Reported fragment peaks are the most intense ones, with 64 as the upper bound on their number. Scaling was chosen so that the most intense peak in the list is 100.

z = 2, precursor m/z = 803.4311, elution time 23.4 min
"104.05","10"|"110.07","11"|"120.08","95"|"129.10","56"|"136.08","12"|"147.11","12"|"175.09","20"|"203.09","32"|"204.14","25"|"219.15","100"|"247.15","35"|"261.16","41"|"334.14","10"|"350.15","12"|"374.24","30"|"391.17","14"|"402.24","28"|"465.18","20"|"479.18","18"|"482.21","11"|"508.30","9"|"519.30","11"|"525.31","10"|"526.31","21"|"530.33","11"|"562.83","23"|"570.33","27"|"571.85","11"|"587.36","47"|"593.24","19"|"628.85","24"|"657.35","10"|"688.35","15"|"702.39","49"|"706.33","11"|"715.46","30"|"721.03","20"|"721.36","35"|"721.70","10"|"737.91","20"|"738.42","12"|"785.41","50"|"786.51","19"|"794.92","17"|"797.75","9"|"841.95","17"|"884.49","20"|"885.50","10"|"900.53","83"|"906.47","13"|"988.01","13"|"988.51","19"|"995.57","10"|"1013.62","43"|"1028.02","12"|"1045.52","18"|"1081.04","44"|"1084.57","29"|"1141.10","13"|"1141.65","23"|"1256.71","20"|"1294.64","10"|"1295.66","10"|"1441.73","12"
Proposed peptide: MAFDQINAKGGVLGGK, 0.99
Mods: none
Chemical formula: C70H116N20O21S
Error: +8.2 ppm
Bonds covered: 13 of 15
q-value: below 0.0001
Protein match: Extracellular ligand-binding receptor (DEACI_0435, A0A8S0XAH4)
Organism: Acididesulfobacillus acetoxydans
Measured neutral mass: 1604.848 Da
Identified fragments: 104.05 immonium M, 120.08 immonium F, 129.10 y(1)-H2O, 147.11 y(1), 175.09 a(2), 203.09 b(2), 204.14 y(2), 261.16 y(3), 334.14 int(AFD), 350.15 b(3), 374.24 y(4), 391.17 int(FDQ), 465.18 b(4), 530.33 y(6), 562.83 y(12)-NH3^2, 570.33 y(7)-NH3, 587.36 y(7), 593.24 b(5), 628.85 y(13)^2, 702.39 y(14)^2, 706.33 b(6), 715.46 y(8), 721.36 b(15)-H2O^2, 737.91 y(15)^2, 794.92 parent-NH3^2, 900.53 y(10), 1013.62 y(11), 1256.71 y(13), 1441.73 b(15)-H2O

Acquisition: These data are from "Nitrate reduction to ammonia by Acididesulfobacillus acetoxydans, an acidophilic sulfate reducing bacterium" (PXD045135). The biological source of the sample is Acididesulfobacillus acetoxydans. Conditions of this sample: strain: DSM 29876; material: cells; medium: anoxic basal medium with glycerol and yeast extract; time: mid-exponential phase; treatment: sulfate as electron acceptor (20 mM sulfate). The enzyme used for digestion was trypsin. The spectra come from Orbitrap Exploris 480, and fragmentation was by HCD.